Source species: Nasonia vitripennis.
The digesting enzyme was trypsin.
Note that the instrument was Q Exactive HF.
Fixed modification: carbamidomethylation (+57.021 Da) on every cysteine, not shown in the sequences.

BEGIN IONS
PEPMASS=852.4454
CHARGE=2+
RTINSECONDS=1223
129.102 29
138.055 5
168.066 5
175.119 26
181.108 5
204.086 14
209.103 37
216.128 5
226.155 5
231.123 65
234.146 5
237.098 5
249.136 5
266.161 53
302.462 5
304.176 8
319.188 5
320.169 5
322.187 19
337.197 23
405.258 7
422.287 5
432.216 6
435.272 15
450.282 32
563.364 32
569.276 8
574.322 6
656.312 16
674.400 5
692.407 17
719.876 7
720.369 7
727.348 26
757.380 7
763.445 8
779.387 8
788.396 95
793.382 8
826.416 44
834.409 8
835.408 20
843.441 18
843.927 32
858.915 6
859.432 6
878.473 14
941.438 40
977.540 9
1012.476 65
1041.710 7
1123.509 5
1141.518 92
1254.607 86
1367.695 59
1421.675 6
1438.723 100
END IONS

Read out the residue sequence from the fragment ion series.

Given a precursor m/z of 852.4454 and a charge of 2+, the neutral mass equals 1702.876 Da.

y series, read from the C-terminus, beginning at water plus a proton (19.018):
y1 175.119: +156.101 = R
y3 432.216: +257.097 = possibly A + W, or C(+57.02) + P, or E + Q (order not shown)
y4 569.276: +137.060 = H
y5 656.312: +87.036 = S
y6 727.348: +71.036 = A
y7 826.416: +99.068 = V
y8 941.438: +115.022 = D
y9 1012.476: +71.038 = A
y10 1141.518: +129.042 = E
y11 1254.607: +113.089 = L/I
y12 1367.695: +113.088 = L/I
y13 1438.723: +71.028 = A
Taking the last y ion from MH+ leaves 265.16 = possibly H + K (order not shown)

In the b series, reading runs from the N-terminus and begins at a proton (1.007):
b2 266.161: +265.154 = possibly H + K (order not shown)
b3 337.197: +71.036 = A
b4 450.282: +113.085 = L/I
b5 563.364: +113.082 = L/I
b6 692.407: +129.043 = E
b7 763.445: +71.038 = A
b8 878.473: +115.028 = D
b9 977.540: +99.067 = V

Partial sequence: [265.154]ALLEADVASH[257.097]R. Each L may be isoleucine.

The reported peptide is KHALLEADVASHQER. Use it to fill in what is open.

- KH: calculated 265.154, observed 265.154
- QE: calculated 257.101, observed 257.097
Total: 1702.875 Da calculated, 1702.876 Da from the precursor.

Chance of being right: 99%
Marked peaks:
175.119,y1
181.108,internal HA-CO
209.103,internal HA
249.136,b2-NH3
266.161,b2
319.188,b3-H2O
320.169,b3-NH3
322.187,internal HAL
337.197,b3
422.287,a4
432.216,y3
435.272,internal HALL
450.282,b4
563.364,b5
569.276,y4
656.312,y5
674.400,b6-H2O
692.407,b6
727.348,y6
763.445,b7
779.387,y14-H2O^2+
788.396,y14^2+
826.416,y7
843.441,precursor-H2O^2+
843.927,precursor-NH3^2+
878.473,b8
941.438,y8
977.540,b9
1012.476,y9
1123.509,y10-H2O
1141.518,y10
1254.607,y11
1367.695,y12
1438.723,y13